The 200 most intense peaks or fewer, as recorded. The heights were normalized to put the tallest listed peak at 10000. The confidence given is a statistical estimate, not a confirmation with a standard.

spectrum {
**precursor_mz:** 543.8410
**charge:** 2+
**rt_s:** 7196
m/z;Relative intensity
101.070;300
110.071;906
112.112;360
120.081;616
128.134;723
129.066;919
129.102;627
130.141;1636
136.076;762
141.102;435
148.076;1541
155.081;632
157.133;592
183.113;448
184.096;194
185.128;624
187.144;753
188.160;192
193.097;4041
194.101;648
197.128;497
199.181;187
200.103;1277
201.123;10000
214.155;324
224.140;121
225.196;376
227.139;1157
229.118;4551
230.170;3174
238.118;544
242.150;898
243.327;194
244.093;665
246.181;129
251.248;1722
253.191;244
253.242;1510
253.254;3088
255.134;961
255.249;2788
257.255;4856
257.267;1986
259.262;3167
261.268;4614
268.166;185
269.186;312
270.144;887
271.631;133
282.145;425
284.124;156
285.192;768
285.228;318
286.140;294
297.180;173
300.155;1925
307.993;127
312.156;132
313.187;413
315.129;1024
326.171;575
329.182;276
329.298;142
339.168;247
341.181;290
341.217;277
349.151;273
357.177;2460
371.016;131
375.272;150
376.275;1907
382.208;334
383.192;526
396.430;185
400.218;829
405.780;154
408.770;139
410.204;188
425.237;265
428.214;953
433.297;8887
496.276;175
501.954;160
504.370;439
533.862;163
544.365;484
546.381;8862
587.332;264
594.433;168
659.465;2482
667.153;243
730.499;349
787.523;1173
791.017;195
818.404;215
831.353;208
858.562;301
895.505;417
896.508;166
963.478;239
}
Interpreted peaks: 376.28 y1, 433.30 y2, 546.38 y3, 659.47 y4, 730.50 y5, 787.52 y6, 858.56 y7, 229.12 b2, 300.16 b3, 357.18 b4, 428.21 b5, 282.15 b3-18, 339.17 b4-18, 410.20 b5-18, 201.12 a2, 329.18 a4, 400.22 a5, 101.07 int. AG-28, 129.07 int. AG, 157.13 int. LA-28, 185.13 int. LA, 200.10 int. AGA, 242.15 int. LAG, 313.19 int. LAGA, 230.17 tag ion, 128.13 reporter ion, 130.14 reporter ion
Candidate: DLAGAIIGK(tmt)
Match probability: 0.99
Molecular formula: C46[13C]4H88N11[15N]O14 | Calculated mass: 1085.6647 Da | Error: +2.5 ppm | Intensity explained: 52% | Bonds covered: 7 of 8 | Source protein: Heterogeneous nuclear ribonucleoprotein K (MGAL_10B008791, A0A8B6C7U1) | Position in protein: 474-482 | Species: Mytilus galloprovincialis | Observed mass: 1085.667 Da | Order not fixed by the main ion series: D1-L2

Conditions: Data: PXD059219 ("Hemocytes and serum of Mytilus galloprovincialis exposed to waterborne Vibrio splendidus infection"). Sample: Mytilus galloprovincialis. Sample details: run type: fraction series; material: hemocytes; tmt mix: 5 control and 5 Vibrio splendidus infected pools; fraction: high pH fraction 4. Digestion protease: trypsin. MS instrument: LTQ Orbitrap Elite.